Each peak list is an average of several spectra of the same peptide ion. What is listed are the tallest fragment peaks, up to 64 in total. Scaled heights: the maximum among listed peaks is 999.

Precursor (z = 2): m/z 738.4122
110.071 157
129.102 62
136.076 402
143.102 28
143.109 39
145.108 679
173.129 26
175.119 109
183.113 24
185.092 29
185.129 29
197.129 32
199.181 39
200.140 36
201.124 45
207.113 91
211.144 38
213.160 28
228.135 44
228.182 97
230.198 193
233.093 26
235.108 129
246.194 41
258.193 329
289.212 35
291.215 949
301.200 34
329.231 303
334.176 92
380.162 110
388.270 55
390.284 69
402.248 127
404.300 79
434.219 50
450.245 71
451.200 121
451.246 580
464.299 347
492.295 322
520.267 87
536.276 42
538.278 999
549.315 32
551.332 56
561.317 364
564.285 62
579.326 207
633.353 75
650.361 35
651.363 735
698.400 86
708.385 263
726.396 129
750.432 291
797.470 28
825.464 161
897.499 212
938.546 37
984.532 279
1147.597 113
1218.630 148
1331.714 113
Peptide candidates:
1) [iTRAQ4plex]-LAYSFVLSC[Carbamidomethyl]K[iTRAQ4plex] (99%)
Mods: an iTRAQ 4-plex tag on the N-terminus, carbamidomethylation on C9 and an iTRAQ 4-plex tag on K10
Formula: C63[13C]6H110N14[15N]2O17S
Theoretical neutral mass: 1474.8098 Da
Matched intensity: 83%
Species: Plasmodium falciparum
Residues the ladder does not order: none
Peaks accounted for: y1 (291.215); y2 (451.246); y3 (538.278); y4 (651.363); y5 (750.432); y6 (897.499); y7 (984.532); y8 (1147.597); y9 (1218.630); b1 (258.193); b2 (329.231); b3 (492.295); b4 (579.326); b5 (726.396); b6 (825.464); b7 (938.546); y2-NH3 (434.219); y3-H2O (520.267); y4-H2O (633.353); b4-H2O (561.317); b5-H2O (708.385); a1 (230.198); a3 (464.299); a4 (551.332); a5 (698.400); a6 (797.470); internal LS-CO (173.129); internal LS-H2O (183.113); internal LS (201.124); internal AY-CO (207.113); internal VL (213.160); internal AY (235.108); internal SFV (334.176); Y immonium (136.076); intact tag (145.108)

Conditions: Species of origin: Plasmodium falciparum. Fragmentation method: HCD.